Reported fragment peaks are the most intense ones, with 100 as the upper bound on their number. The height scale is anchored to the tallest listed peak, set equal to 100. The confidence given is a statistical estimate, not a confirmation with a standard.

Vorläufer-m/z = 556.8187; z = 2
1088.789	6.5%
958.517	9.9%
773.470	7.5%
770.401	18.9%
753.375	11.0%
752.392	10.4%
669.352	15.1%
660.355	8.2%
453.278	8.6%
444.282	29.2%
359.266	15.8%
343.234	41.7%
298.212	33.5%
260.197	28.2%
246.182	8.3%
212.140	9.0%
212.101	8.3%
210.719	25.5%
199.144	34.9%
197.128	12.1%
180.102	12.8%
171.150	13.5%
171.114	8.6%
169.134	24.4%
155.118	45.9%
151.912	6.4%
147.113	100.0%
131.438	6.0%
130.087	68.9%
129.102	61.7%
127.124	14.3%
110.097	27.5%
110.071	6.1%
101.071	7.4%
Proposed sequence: (+26)-KGQLTDTPVK
Confidence: 0.90
Next best: n/a
Calculated monoisotopic mass: 1111.6237 Da
Matched intensity: 68%
Bonds covered: 7 of 9
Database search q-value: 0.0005
Source protein: peptidylprolyl isomerase (H16_A1514, Q0KBH5)
Protein's organism: Cupriavidus necator
Residues whose order the peaks leave open: Q3-L4, T5-D6
Labelled peaks: 101.071 -> Imm-Q, 127.124 -> a1, 129.102 -> y1-H2O, 130.087 -> y1-NH3, 147.113 -> y1, 155.118 -> b1, 169.134 -> internal-PV-CO, 197.128 -> internal-PV, 212.140 -> b2, 246.182 -> y2, 343.234 -> y3, 444.282 -> y4, 453.278 -> b4, 660.355 -> y6, 669.352 -> b6, 752.392 -> b7-H2O, 753.375 -> b7-NH3, 770.401 -> b7, 958.517 -> y9

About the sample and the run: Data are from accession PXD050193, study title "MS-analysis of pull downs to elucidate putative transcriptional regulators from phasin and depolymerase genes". The sample derives from Cupriavidus necator H16. Sample conditions: strain: Re2058/pCB113 (derived from H16); material: promoter pull-down eluate from crude protein extract; medium: mineral salts medium with canola oil and urea; treatment: promoter DNA pull-down. The proteins were cleaved with trypsin. For these measurements the instrument was Q Exactive HF. Note that fragments of known charge are reported as if singly charged.